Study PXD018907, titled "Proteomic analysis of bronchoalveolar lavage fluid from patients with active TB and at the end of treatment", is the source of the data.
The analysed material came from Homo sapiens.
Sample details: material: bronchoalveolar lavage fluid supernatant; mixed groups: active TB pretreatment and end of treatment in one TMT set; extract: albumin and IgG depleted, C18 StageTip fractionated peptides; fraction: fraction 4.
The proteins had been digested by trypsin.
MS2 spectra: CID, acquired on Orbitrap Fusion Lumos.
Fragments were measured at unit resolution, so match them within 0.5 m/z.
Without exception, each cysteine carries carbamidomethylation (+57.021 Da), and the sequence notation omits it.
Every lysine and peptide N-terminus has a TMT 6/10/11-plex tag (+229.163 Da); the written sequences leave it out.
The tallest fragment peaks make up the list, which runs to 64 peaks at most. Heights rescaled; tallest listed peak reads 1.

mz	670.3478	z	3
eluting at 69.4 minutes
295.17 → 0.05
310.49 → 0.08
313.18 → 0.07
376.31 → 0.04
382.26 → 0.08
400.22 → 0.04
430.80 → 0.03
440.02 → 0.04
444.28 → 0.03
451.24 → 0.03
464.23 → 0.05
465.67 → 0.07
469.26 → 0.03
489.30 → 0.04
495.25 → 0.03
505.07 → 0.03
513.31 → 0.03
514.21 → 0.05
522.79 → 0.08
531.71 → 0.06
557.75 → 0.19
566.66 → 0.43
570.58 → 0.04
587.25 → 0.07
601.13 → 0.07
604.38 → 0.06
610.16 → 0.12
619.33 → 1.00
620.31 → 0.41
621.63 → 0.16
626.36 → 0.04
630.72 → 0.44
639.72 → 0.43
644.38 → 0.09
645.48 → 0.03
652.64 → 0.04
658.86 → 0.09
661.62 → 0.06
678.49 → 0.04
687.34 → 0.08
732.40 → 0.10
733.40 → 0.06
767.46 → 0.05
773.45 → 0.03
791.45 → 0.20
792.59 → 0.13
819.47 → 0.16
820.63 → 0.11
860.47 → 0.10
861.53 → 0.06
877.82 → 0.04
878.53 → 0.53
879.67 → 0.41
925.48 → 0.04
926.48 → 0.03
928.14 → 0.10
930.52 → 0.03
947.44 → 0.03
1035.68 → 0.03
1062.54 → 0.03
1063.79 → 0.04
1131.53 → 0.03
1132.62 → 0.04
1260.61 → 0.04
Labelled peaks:
ion	m/z
y4	451.24
y6 +PA	619.33
y7 +L	732.40
y8 +S	819.47
y9 +Q	947.44
y11 +PS	1131.53
y11++	566.66
y12++ +S	610.16
b2 +VD	444.28
b4 +LS	644.38
b5 +F	791.45
b6 +S	878.53
b8 +PS	1062.54
b10++ +QS	639.72
b4-H2O	626.36
b5-H2O	773.45
b6-H2O	860.47
y6++ or y9-H2O+++	310.49
y11-NH3++ or y11-H2O++	557.75
y6 13C	620.31
b4 13C	645.48
y7 13C	733.40
b5 13C	792.59
b6-H2O 13C	861.53
Proposed sequence: VDLSFSPSQSLPASHAH [very strong]
Source protein: Alpha-2-macroglobulin (A2M, P01023)
Location: 568-584
Precursor neutral mass: 2008.022 Da
Termini: one end was not made by the enzyme